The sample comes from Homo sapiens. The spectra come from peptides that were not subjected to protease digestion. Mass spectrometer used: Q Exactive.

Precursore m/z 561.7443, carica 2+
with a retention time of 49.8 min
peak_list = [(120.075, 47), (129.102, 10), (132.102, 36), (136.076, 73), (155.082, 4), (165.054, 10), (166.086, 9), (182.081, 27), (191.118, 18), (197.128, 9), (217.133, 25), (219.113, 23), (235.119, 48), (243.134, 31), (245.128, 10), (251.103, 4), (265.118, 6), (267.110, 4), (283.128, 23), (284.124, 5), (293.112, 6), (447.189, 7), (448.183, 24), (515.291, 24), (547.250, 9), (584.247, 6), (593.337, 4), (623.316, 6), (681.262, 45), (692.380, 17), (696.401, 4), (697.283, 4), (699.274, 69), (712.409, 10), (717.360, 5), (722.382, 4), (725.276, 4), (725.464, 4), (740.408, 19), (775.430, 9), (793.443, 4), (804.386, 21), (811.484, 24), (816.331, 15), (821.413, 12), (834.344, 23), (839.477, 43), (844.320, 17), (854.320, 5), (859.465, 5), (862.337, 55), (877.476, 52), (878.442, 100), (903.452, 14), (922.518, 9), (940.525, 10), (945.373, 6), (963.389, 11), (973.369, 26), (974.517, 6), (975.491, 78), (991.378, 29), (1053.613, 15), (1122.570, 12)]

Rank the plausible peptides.
HPSFDDYEL
Est. probability: 99%
Also possible: n/a

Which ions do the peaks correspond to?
{"132.10": "y_1", "136.08": "Y immonium", "235.12": "b_2", "243.13": "y_2-H2O", "447.19": "PSFD internal", "584.25": "b_5", "681.26": "b_6-H2O", "699.27": "b_6", "725.28": "PSFDDY internal", "834.34": "a_7", "844.32": "b_7-H2O", "862.34": "b_7", "963.39": "a_8", "973.37": "b_8-H2O", "991.38": "b_8"}
Apparently also in the isolation window: FPPREIVTY, charge 2, m/z 561.31; its peaks: y_1 182.08, b_2 245.13, y_2 283.13, b_6 740.41, b_7 839.48, y_7 877.48, b_8 940.53